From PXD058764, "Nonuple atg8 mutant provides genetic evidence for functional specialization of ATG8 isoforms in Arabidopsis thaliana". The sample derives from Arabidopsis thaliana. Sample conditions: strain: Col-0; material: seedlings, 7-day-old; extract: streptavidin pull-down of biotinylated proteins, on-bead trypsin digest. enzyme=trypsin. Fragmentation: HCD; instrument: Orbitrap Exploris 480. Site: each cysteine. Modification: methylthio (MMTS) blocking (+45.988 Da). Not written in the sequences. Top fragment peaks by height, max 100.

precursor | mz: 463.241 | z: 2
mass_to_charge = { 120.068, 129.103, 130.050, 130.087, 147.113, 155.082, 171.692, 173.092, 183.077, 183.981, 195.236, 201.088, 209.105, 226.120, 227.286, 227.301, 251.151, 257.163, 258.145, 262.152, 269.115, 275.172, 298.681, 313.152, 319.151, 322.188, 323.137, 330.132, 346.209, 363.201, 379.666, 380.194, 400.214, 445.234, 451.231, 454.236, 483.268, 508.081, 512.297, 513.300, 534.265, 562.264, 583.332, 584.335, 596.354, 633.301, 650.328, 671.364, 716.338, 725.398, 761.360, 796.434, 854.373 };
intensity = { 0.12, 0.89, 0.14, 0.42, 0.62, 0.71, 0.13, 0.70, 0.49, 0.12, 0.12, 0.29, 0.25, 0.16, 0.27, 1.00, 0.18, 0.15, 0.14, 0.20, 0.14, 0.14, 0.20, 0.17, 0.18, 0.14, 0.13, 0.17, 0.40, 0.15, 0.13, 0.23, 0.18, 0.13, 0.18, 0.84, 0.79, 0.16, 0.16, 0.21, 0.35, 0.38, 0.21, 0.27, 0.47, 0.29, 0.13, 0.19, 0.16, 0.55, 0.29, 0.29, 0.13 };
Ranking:
1) EAELHAQK [99%]
Chemical formula: C39H64N12O14
Theoretical neutral mass: 924.4665 Da
Share of listed intensity explained: 62%
Bond coverage: 7 of 7
Residues whose order the peaks leave open: none
Peak labels:
129.103: y1-H2O
454.236: parent-H2O²⁺
483.268: y4
173.092: a2
147.113: y1
725.398: y6
183.077: b2-H2O
596.354: y5
130.087: y1-NH3
346.209: y3
562.264: b5-H2O
761.360: b7-H2O
201.088: b2
796.434: y7
633.301: b6-H2O
209.105: internal HA
380.194: internal ELH
298.681: y5²⁺
451.231: internal AELH
251.151: internal LH
330.132: b3
363.201: y6²⁺
257.163: y2-H2O
258.145: y2-NH3
275.172: y2
322.188: internal LHA